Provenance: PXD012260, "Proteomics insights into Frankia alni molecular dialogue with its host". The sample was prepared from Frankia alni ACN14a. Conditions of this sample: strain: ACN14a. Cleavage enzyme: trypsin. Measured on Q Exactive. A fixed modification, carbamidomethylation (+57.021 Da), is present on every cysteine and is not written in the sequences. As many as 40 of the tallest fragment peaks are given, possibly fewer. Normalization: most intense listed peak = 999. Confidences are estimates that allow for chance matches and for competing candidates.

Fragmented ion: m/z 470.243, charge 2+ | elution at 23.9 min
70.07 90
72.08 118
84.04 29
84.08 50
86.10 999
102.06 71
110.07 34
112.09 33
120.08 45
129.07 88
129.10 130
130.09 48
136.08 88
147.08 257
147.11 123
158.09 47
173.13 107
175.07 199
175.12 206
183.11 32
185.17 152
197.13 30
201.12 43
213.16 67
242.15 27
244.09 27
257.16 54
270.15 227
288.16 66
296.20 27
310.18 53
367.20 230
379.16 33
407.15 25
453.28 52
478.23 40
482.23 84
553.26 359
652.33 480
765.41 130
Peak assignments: y1 at 147.11, y2 at 310.18, y3 at 367.20, y4 at 482.23, y5 at 553.26, y6 at 652.33, y7 at 765.41, b2 at 175.07, b3 at 288.16, y1-H2O at 129.10, y1-NH3 at 130.09, b3-H2O at 270.15, a2 at 147.08, int(SI-CO) at 173.13, int(SI-H2O) at 183.11, int(IV-CO) at 185.17, int(SI) at 201.12, int(IV) at 213.16, int(ADG) at 244.09, int(ADGY) at 407.15, immonium V at 72.08, immonium K-NH3 at 84.08, immonium L/I at 86.10, immonium Y at 136.08
Leading candidate: SSIVADGYK (prob. 99%)
Calculated mass: 938.4709 Da
Matched intensity: 82%
Backbone bonds with an ion: 7 of 8
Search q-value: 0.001
Taxon: Frankia alni
Observed mass: 938.471 Da
Termini: one end was not made by the enzyme
Stretches of unproven order: none